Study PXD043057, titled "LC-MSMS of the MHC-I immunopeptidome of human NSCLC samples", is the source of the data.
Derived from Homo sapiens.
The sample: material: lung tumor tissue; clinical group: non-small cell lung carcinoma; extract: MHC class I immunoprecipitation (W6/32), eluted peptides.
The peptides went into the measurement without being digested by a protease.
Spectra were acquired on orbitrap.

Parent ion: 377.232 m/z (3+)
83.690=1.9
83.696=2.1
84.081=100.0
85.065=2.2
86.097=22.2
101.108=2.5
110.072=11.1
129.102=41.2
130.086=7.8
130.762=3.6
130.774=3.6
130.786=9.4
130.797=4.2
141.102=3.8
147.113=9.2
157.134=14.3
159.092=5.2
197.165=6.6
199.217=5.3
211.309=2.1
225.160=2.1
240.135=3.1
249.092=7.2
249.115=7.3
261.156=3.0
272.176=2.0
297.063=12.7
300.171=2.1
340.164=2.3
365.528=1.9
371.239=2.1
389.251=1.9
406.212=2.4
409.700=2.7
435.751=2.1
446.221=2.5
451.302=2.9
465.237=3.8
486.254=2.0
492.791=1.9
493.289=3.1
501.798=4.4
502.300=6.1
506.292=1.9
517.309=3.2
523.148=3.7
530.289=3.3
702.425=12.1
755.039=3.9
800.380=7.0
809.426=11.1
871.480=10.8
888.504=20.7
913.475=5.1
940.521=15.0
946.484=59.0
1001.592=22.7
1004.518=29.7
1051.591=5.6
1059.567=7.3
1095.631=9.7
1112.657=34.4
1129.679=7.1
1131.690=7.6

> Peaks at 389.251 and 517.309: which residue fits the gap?
The separation is 128.058, consistent with glutamine (Q) at residue mass 128.059.

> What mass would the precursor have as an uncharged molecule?
By the relation M = (m/z − 1.00728) × 3, M is 1128.674 Da.

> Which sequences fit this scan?
1. KLWGKQKNK - 99%

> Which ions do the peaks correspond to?
imm K-NH3 (84.08) | imm L/I (86.10) | a1 (101.11) | y1-H2O (129.10) | y1-NH3 (130.09) | y1 (147.11) | imm W (159.09) | b2-NH3 (225.16) | y2 (261.16) | y3-H2O (371.24) | y3 (389.25) | y4 (517.31) | y6 (702.43) | y7-NH3 (871.48) | y7 (888.50) | y8 (1001.59) | parent (1129.68)